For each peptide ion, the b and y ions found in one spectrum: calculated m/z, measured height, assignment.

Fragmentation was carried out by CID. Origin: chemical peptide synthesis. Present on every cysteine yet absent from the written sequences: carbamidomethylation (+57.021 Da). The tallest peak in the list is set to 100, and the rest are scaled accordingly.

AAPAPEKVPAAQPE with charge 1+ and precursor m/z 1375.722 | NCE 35
537.267 (0.8) b6
612.299 (11.7) y6
665.362 (5.9) b7
711.367 (4.0) y7
764.430 (71.9) b8
839.462 (4.8) y8
861.483 (12.7) b9
932.520 (8.3) b10
968.505 (0.3) y9
1003.557 (25.0) b11
1065.557 (25.7) y10
1131.616 (100.0) b12
1136.595 (2.4) y11
1228.668 (4.0) b13
1233.647 (42.5) y12
1304.684 (1.1) y13

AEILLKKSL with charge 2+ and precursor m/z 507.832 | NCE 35
201.087 (26.5) b2
219.134 (9.5) y2
294.708 (2.0) y5++
314.171 (22.5) b3
334.721 (2.1) b6++
347.229 (24.7) y3
351.250 (8.4) y6++
407.792 (100.0) y7++
427.255 (32.3) b4
442.284 (95.6) b8++
472.313 (12.5) y8++
475.324 (32.5) y4
540.339 (12.0) b5
588.408 (36.4) y5
668.434 (14.6) b6
701.492 (39.2) y6
796.529 (20.5) b7
814.576 (22.3) y7
883.561 (24.2) b8

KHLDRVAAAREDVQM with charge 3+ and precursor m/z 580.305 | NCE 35
190.126 (0.1) b3++
266.161 (1.3) b2
278.117 (1.9) y2
325.690 (0.7) b5++
375.224 (0.9) b6++
377.185 (2.1) y3
379.245 (1.0) b3
389.182 (0.2) y6++
410.743 (3.5) b7++
446.262 (2.2) b8++
460.219 (0.3) y8++
481.780 (1.9) b9++
494.272 (6.0) b4
495.737 (1.6) y9++
545.271 (0.3) y10++
621.255 (0.5) y5
623.322 (8.5) y11++
624.352 (3.0) b11++
650.373 (0.5) b5
680.836 (5.4) y12++
681.865 (16.3) b12++
731.400 (36.9) b13++
737.378 (46.1) y13++
749.442 (0.6) b6
777.356 (1.6) y6
795.429 (40.9) b14++
805.907 (100.0) y14++
820.479 (0.6) b7
848.393 (1.7) y7
891.516 (0.2) b8
919.430 (2.1) y8
962.553 (0.2) b9
990.467 (1.0) y9
1089.536 (0.4) y10
1118.654 (0.1) b10
1245.637 (0.1) y11
1247.697 (0.1) b11
1360.664 (0.1) y12

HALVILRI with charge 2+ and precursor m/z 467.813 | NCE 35
132.102 (0.1) y1
209.103 (63.4) b2
211.132 (0.3) b4++
257.689 (0.2) y4++
288.203 (3.4) y2
307.223 (1.2) y5++
322.187 (16.2) b3
324.216 (0.2) b6++
363.765 (0.3) y6++
399.284 (0.5) y7++
401.287 (9.7) y3
402.266 (41.9) b7++
421.256 (18.3) b4
514.371 (26.1) y4
534.340 (5.3) b5
613.440 (45.3) y5
647.424 (2.8) b6
726.524 (100.0) y6
797.561 (30.2) y7
803.525 (9.2) b7